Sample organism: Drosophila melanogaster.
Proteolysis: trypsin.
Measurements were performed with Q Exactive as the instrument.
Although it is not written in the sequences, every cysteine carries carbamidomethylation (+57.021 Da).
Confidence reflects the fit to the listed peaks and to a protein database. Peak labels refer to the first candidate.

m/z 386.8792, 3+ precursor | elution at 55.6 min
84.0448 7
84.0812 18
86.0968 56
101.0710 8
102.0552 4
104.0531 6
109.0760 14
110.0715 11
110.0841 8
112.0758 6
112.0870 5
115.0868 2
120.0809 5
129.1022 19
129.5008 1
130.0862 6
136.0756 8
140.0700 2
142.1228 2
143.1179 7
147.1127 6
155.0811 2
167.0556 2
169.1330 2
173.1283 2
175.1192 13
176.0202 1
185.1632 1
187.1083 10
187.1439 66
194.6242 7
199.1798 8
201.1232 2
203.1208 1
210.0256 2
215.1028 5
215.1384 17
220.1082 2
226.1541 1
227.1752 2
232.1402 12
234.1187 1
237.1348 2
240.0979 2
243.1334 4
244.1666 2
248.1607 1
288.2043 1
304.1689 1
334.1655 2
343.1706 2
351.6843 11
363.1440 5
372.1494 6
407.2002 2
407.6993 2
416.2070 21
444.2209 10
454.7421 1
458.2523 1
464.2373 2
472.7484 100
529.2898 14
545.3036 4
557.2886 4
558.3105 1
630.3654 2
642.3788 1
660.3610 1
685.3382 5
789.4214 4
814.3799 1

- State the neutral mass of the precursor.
  1157.616 Da; that is (m/z − 1.00728) times 3.

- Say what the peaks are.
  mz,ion
175.12,y1
232.14,y2
194.62,y3²⁺
351.68,y6²⁺
416.21,y7²⁺
472.75,y8²⁺
529.29,y9²⁺
215.14,b2
243.13,y4-H2O²⁺
685.34,y6-NH3
343.17,y6-NH3²⁺
814.38,y7-NH3
407.20,y7-H2O²⁺
464.24,y8-NH3²⁺
187.14,a2
199.18,internal LL-CO
227.18,internal LL
84.04,immonium E-H2O
86.10,immonium L/I
101.07,immonium Q
102.06,immonium E
112.09,immonium R-NH3

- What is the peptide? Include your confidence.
  TLLEQADRGR
Match probability: 0.99
Next best: none in contention

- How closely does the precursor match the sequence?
  The calculated m/z equals 386.8790; accordingly, the error equals +0.4 ppm.

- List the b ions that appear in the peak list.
  b2.